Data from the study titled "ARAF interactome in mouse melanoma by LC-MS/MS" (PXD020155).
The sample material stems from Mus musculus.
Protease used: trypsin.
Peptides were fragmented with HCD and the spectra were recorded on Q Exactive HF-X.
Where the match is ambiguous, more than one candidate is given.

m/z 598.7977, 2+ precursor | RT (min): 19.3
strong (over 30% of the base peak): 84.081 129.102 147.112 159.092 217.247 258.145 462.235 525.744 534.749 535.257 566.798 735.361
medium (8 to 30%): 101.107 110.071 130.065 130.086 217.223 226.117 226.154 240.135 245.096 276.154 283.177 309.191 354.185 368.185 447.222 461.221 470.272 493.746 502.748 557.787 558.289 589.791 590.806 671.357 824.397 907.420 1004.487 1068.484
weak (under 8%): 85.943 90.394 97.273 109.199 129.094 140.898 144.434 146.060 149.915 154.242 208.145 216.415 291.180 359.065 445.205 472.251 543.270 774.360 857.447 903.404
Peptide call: KPM[Oxidation]GPAHWEK 99%
Calculated monoisotopic mass: 1195.5808 Da
Intensity explained: 72%
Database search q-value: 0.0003
Taxon: Mus musculus
Order taken from the database: G4-H7
Ions assigned:
84.081 → immonium K-NH3
101.107 → a1
110.071 → immonium H
129.102 → y1-H2O
130.086 → y1-NH3
147.112 → y1
159.092 → immonium W
208.145 → b2-H2O
226.117 → int(GPA)
226.154 → b2
245.096 → int(PM[Oxidation])
258.145 → y2-H2O
276.154 → y2
309.191 → b3-CH4SO
368.185 → b7++
445.205 → y3-NH3
461.221 → b8++
462.235 → y3
502.748 → y9-CH4SO++
525.744 → b9++
534.749 → y9++
566.798 → precursor-CH4SO++
589.791 → precursor-H2O++
671.357 → b7-CH4SO
735.361 → b7
824.397 → y7
1004.487 → y9-CH4SO
1068.484 → y9